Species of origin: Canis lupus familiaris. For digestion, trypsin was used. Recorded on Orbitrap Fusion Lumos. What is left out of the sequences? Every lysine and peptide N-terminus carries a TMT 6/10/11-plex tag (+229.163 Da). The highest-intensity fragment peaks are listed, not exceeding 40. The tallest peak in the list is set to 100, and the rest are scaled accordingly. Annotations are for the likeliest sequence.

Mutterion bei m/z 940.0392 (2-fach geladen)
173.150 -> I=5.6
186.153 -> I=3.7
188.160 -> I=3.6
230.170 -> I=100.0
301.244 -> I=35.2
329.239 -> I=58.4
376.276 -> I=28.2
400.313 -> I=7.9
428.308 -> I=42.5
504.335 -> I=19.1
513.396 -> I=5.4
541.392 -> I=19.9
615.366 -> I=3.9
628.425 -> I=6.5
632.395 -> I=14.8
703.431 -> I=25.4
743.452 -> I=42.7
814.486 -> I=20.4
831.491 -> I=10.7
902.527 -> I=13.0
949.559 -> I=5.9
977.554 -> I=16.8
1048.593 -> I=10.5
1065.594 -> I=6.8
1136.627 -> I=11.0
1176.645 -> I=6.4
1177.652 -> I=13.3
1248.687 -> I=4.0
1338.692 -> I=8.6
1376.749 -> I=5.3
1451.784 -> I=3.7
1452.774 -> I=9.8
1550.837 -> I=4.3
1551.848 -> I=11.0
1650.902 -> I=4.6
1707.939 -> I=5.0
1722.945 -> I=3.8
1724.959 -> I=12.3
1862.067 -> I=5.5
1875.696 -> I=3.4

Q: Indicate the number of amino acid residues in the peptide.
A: A total of 13 residues.

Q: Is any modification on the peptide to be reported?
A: No, nothing to report.

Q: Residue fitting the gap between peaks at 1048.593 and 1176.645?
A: A residue mass of 128.059, that of glutamine (Q), matches the observed gap of 128.052.

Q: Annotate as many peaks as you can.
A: tag ion = 230.170, a1 = 301.244, b1 = 329.239, y1 = 376.276, a2 = 400.313, b2 = 428.308, y2 = 504.335, a3 = 513.396, b3 = 541.392, y3-NH3 = 615.366, b4 = 628.425, y3 = 632.395, y4 = 703.431, b5 = 743.452, b6 = 814.486, y5 = 831.491, y6 = 902.527, a7 = 949.559, b7 = 977.554, b8 = 1048.593, y7 = 1065.594, y8 = 1136.627, b9 = 1176.645, y10 = 1338.692, y11 = 1451.784, y12 = 1550.837

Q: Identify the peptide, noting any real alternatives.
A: VVLSDAYAQAQQK
Match confidence: firm, 99%

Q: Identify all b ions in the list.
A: b1, b2, b3, b4, b5, b6, b7, b8 and b9.

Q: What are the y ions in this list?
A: y1, y2, y3, y4, y5, y6, y7, y8, y10, y11 and y12.